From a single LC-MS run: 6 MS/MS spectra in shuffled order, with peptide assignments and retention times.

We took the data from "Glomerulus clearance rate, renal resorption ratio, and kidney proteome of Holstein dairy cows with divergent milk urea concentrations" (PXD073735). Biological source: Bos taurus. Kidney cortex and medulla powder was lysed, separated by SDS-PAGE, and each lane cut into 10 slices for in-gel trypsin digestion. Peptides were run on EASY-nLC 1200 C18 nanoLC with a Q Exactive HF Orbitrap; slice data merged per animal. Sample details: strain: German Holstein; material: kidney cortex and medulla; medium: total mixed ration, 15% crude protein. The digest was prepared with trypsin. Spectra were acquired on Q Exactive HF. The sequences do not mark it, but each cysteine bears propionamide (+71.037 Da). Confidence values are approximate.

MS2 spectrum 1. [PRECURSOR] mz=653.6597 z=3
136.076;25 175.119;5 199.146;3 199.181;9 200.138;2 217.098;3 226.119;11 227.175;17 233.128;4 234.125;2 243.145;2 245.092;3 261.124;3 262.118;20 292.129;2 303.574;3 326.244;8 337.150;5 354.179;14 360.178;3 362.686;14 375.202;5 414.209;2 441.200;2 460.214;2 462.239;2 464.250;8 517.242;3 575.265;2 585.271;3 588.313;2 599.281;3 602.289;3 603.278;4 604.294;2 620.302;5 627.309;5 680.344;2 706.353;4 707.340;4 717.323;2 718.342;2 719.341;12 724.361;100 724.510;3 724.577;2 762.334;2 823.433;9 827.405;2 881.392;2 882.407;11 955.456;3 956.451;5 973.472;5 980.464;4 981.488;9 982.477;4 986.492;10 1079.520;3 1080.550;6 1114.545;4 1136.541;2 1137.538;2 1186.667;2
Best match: FNLSGTPQQYVPYSTTR (99%)
Explained peaks:
724.361	y6
136.076	immonium Y
262.118	b2
354.179	int PQQ
362.686	y6(2+)
226.119	int PQ
986.492	y8
823.433	y7
464.250	y4
620.302	b6
956.451	b9-NH3
973.472	b9
627.309	y5
175.119	y1
375.202	b3
233.128	int PY-CO
1114.545	y9
706.353	y6-H2O
707.340	y6-NH3
603.278	b6-NH3
245.092	b2-NH3
602.289	b6-H2O
955.456	b9-H2O
517.242	int PQQY
261.124	int PY
1137.538	b10 isotope
1136.541	b10
292.129	int QY
827.405	b8-H2O
234.125	a2
462.239	b4
Recorded at 68.6 min

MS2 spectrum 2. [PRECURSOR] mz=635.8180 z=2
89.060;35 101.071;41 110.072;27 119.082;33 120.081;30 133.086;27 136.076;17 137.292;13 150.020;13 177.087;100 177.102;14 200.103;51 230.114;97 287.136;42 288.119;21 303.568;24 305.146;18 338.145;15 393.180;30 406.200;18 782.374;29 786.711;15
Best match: TQYLEFLAQSA (99%)
Explained peaks:
177.087	y2
230.114	b2
200.103	int AQ
287.136	y3-H2O
101.071	immonium Q
120.081	immonium F
393.180	b3
782.374	b6
288.119	y3-NH3
406.200	int YLE
305.146	y3
136.076	immonium Y
Recorded at 79.4 min

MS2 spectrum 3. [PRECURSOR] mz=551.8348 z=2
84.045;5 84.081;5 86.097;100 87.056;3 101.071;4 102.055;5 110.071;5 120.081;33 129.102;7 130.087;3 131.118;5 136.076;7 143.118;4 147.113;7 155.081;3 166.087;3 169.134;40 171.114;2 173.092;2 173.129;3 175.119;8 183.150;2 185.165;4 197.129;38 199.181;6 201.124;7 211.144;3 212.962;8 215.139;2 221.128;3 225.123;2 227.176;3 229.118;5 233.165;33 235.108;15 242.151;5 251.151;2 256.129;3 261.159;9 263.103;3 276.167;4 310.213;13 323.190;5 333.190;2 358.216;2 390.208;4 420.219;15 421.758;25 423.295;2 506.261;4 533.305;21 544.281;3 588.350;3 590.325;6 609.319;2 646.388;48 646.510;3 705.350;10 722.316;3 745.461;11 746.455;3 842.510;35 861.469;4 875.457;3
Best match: LFPVLLSASR (99%)
Explained peaks:
86.097	immonium L/I
646.388	y6
169.134	int PV-CO
197.129	int PV
842.510	y8
233.165	a2
120.081	immonium F
421.758	y8(2+)
533.305	y5
420.219	y4
310.213	int PVL
745.461	y7
261.159	b2
175.119	y1
201.124	int LS
199.181	int LL-CO
173.129	int LS-CO
227.176	int LL
333.190	y3
423.295	int PVLL
358.216	b3
Recorded at 80.3 min

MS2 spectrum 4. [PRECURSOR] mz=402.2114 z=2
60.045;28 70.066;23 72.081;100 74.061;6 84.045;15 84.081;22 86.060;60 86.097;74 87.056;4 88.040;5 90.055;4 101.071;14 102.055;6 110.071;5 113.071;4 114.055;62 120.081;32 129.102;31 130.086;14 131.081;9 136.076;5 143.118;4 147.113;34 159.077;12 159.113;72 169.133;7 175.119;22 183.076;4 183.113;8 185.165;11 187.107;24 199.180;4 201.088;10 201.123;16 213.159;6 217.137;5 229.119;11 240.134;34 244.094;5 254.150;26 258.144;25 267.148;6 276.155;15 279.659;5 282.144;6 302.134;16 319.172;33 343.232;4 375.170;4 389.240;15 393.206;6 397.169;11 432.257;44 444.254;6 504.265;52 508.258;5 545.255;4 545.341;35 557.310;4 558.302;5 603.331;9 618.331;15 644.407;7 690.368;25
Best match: (+42.01)-ASVDLEK (99%)
Explained peaks:
72.081	immonium V
86.097	immonium L/I
159.113	int SV-CO
114.055	b1
86.060	a1
504.265	y4
147.113	y1
129.102	y1-H2O
60.045	immonium S
258.144	y2-H2O
690.368	y6
187.107	int SV
84.081	immonium K-NH3
201.123	int DL-CO
302.134	int SVD
84.045	immonium E-H2O
276.155	y2
389.240	y3
130.086	y1-NH3
397.169	b4-H2O
229.119	int DL
201.088	b2
603.331	y5
282.144	b3-H2O
393.206	parent-H2O(2+)
102.055	immonium E
88.040	immonium D
183.076	b2-H2O
Recorded at 38.6 min

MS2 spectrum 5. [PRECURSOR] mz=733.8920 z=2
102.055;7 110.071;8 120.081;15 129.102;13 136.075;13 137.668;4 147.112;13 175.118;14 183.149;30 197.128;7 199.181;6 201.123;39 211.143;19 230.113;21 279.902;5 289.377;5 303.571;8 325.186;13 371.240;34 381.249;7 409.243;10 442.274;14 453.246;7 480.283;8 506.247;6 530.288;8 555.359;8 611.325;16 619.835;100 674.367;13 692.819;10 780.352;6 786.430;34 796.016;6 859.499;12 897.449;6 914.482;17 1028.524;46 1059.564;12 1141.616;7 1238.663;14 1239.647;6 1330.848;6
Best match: DIPLNQGCLAPVR (99%)
Explained peaks:
619.835	y11(2+)
1028.524	y9
201.123	a2
371.240	y3
786.430	y7
183.149	int IP-CO
211.143	int IP
914.482	y8
611.325	y11-NH3(2+)
1238.663	y11
175.118	y1
442.274	y4
325.186	int PLN
555.359	y5
381.249	int LAPV
1141.616	y10
453.246	int PLNQ
197.128	int PV
506.247	y9-NH3(2+)
897.449	y8-NH3
Recorded at 60.4 min

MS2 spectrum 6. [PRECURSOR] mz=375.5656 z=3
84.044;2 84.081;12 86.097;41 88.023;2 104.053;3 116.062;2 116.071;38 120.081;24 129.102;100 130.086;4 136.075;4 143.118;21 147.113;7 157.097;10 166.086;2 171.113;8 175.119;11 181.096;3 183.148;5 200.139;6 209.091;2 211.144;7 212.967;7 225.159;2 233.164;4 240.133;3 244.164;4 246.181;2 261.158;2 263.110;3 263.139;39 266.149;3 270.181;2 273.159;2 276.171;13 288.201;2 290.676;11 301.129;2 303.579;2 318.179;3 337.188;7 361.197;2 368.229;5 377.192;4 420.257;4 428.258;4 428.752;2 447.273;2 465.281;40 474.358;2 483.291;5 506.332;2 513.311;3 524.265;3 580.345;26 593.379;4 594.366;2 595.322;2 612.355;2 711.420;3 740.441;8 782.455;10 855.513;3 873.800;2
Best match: VGIFKPPAAKP (99%)
Explained peaks:
129.102	a2
86.097	immonium L/I
465.281	int PPAAK
116.071	y1
580.345	y6
120.081	immonium F
143.118	int GI-CO
276.171	int FK
84.081	immonium K-NH3
290.676	y6(2+)
157.097	b2
171.113	int GI
337.188	int PPAA
200.139	int AK
483.291	y5
368.229	y4-H2O
428.258	y8(2+)
233.164	int IF-CO
244.164	y2
855.513	y8
513.311	y10(2+)
240.133	int PAA
266.149	int PPA
318.179	int GIF
261.158	int IF
270.181	b3
Recorded at 50.3 min